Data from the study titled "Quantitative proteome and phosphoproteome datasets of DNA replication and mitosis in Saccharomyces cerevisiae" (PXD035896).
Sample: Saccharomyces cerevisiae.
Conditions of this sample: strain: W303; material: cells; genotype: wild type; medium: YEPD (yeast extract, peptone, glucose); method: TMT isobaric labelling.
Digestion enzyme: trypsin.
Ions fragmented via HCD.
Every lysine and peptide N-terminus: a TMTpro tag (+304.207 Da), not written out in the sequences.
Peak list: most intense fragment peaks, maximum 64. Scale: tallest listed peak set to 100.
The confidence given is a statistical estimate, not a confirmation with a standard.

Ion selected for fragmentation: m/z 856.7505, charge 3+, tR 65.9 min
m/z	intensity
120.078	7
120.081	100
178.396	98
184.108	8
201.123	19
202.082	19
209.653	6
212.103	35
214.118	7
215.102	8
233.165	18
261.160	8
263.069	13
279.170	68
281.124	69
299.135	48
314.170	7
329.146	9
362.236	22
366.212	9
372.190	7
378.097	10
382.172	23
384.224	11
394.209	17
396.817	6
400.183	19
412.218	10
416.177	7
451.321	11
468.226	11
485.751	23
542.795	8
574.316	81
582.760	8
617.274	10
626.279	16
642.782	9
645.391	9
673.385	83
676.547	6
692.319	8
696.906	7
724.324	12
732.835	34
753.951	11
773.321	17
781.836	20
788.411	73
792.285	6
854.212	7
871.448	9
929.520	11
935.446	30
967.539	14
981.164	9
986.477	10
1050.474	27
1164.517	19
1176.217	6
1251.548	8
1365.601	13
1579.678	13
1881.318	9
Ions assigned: y2 +FI = 279.170; b1 +G = 362.236; b3 +PD = 574.316; b4 +V = 673.385; b5 +D = 788.411; b6 +M[Oxidation] = 935.446; b7 +D = 1050.474; b8 +N = 1164.517; b9 +S = 1251.548; b10 +N = 1365.601; b12 +VD = 1579.678; y2-H2O = 261.160; b6-CH4SO = 871.448; b7-CH4SO = 986.477; a4 = 645.391; int(PN-CO) = 184.108; int(VT) = 201.123; int(NS) = 202.082; int(PN) = 212.103; int(NV) = 214.118; int(DV) = 215.102; int(DM[Oxidation]) = 263.069; int(PNS-H2O) = 281.124; int(PNS) = 299.135; int(VDV) = 314.170; int(NVD) = 329.146; int(DM[Oxidation]D) = 378.097; int(TPNS) = 400.183; int(VTPN) = 412.218; int(SNVD) = 416.177; F immonium = 120.081
Putative peptide: GPDVDM[Oxidation]DNSNVDVVTPNSIFI
Posterior probability: 0.99
Modified residues: oxidation on M6 | Chemical formula: C104[13C]7H175N25[15N]2O40S | Calculated monoisotopic mass: 2567.2386 Da | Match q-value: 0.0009 | From protein: Translation machinery-associated protein 17 (TMA17, Q12513) | Position in protein: 130-150 | Taxon: Saccharomyces cerevisiae | Residues whose order the peaks leave open: P2-D3, V11-D12, V13-I19, F20-I21